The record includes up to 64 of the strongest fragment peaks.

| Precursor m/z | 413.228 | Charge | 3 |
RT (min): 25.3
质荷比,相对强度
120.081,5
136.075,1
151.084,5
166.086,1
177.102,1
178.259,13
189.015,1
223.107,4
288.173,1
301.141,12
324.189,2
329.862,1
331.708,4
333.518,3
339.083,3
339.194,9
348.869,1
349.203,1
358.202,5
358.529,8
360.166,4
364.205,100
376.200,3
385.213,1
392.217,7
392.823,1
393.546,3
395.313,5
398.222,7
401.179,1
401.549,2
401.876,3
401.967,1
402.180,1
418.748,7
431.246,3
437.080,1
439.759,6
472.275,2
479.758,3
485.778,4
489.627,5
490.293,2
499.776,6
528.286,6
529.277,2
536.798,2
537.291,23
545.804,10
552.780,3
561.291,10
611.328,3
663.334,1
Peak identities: 166.086 is y1 | 223.107 is y2 | 360.166 is y3 | 663.334 is y5 | 288.173 is b4(2+) | 439.759 is b6(2+) | 536.798 is b8(2+) | 479.758 is y7-NH3(2+) | 561.291 is y8-NH3(2+) | 431.246 is b6-NH3(2+) | 499.776 is b7-NH3(2+) | 528.286 is b8-NH3(2+) | 120.081 is Imm-F | 136.075 is Imm-Y
Peptide call: VYRRFRHGF (confident)
PTMs: none
Formula: C58H84N20O11
Calculated mass: 1236.6628 Da
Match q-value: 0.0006

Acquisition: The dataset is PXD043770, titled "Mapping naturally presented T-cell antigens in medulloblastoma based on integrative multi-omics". Species of origin: Homo sapiens. The samples were not digested with a protease. The instrument in this experiment was Orbitrap Fusion Lumos; ions were fragmented by CID.